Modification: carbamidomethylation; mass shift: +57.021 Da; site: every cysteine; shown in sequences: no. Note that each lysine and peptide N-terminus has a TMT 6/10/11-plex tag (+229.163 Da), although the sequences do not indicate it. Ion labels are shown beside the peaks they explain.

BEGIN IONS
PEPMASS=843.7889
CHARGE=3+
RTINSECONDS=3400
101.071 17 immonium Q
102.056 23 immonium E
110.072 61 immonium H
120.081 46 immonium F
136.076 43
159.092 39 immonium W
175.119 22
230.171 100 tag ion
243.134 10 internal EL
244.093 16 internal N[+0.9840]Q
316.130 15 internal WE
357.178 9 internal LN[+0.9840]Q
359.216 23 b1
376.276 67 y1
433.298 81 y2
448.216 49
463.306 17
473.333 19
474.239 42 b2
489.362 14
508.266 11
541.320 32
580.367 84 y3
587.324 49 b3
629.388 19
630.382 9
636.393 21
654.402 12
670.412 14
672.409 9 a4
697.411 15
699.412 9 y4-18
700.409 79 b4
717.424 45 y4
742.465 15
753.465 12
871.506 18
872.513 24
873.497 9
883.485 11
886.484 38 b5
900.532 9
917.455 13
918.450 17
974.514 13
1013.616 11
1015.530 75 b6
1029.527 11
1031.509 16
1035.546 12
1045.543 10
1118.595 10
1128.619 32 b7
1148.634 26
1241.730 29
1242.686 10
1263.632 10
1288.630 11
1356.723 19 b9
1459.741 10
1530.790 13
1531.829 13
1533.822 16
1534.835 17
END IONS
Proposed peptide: EDLIWELLN[+0.9840]QAQEHFGK, probability 80% or EDLIWELLNQAQEHFGK at M+1, probability 15%
Either deamidation, or the instrument picked a heavier isotope.
Precursor neutral mass: 2528.345 Da

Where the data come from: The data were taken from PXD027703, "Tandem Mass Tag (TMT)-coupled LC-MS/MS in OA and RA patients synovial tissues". The sample originates from Homo sapiens. Sample details: run type: fraction series; material: synovial tissue; mixed groups: rheumatoid arthritis pools and osteoarthritis pools; extract: high pH reversed-phase peptide fraction. Digest: trypsin. Measured on Q Exactive (HCD).